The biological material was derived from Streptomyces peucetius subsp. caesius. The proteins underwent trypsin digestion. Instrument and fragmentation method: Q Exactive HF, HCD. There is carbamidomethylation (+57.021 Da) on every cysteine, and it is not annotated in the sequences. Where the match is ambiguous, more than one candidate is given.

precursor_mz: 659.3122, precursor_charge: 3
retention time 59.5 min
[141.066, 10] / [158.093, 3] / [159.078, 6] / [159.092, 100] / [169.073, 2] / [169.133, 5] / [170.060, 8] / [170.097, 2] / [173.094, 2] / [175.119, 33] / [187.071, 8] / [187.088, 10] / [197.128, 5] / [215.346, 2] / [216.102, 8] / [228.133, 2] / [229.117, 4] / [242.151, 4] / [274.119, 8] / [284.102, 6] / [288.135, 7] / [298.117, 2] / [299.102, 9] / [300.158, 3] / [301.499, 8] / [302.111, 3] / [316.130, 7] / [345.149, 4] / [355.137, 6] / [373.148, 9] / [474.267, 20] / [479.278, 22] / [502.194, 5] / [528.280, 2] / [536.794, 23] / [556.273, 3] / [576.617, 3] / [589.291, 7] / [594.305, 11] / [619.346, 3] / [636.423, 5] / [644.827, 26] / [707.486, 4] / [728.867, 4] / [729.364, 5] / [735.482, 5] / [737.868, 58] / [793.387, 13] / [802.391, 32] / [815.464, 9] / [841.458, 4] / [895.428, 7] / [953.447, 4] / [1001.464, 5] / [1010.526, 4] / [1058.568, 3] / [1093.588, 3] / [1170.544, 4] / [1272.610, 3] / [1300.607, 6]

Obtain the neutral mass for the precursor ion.
(m/z − 1.00728) × 3 = 1974.915 Da.

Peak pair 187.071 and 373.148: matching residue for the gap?
The gap comes to 186.077. The residue that fits is tryptophan (W), residue mass 186.079.

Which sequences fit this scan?
ADWEWTDDVLRDAVER
Est. probability: 99%

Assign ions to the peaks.
158.093 = y1-NH3, 159.078 = a2, 159.092 = imm(W), 175.119 = y1, 187.071 = b2, 229.117 = internal VE, 274.119 = internal DW-CO, 288.135 = internal WT, 298.117 = internal WE-H2O, 300.158 = internal AVE, 302.111 = internal DW, 316.130 = internal WE, 355.137 = b3-H2O, 373.148 = b3, 474.267 = y4, 479.278 = y8(2+), 502.194 = b4, 528.280 = y9-NH3(2+), 536.794 = y9(2+), 589.291 = y5, 594.305 = y10(2+), 644.827 = y11(2+), 728.867 = y12-H2O(2+), 729.364 = y12-H2O(2+) 13C, 737.868 = y12(2+), 793.387 = y13-H2O(2+), 802.391 = y13(2+), 841.458 = y7-NH3, 895.428 = y14(2+)